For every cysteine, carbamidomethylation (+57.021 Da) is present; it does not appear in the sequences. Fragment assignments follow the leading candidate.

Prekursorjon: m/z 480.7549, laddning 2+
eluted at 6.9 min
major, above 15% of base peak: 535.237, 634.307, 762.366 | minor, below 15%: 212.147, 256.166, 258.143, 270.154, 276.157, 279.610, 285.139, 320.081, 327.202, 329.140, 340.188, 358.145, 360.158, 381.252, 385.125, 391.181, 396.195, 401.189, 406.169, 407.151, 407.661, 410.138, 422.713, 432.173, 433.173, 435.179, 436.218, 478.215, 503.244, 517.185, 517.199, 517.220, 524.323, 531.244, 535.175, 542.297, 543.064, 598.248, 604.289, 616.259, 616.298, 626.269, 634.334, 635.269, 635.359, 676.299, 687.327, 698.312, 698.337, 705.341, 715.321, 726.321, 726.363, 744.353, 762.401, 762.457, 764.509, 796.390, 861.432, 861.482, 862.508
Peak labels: 276.157 [y2 +EK], 391.181 [y3 +D], 478.215 [y4 +S], 535.237 [y5 +G], 634.307 [y6 +V], 705.341 [y7 +A], 762.366 [y8 +G], 861.432 [y9 +V], 256.166 [b3 +VVG], 327.202 [b4 +A], 258.143 [y2-H2O], 517.220 [y5-H2O], 616.298 [y6-H2O], 687.327 [y7-H2O], 744.353 [y8-H2O], 422.713 [y9-NH3 2+], 796.390 [b9-H2O]
Putative peptide: VVGAVGSDEK (almost certain)
Modifications: none
Calculated mass: 959.4924 Da
Error: +3.0 ppm
Explained intensity: 73%
Bond coverage: 8 of 9
Protein: Prostaglandin reductase 1 (PTGR1, Q14914)
Location: 169-178
Order taken from the database: E9-K10

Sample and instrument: Species listed for the study: Homo sapiens and Sus scrofa domesticus. The protease used was trypsin. MS instrument: Bruker Daltonics timsTOF series.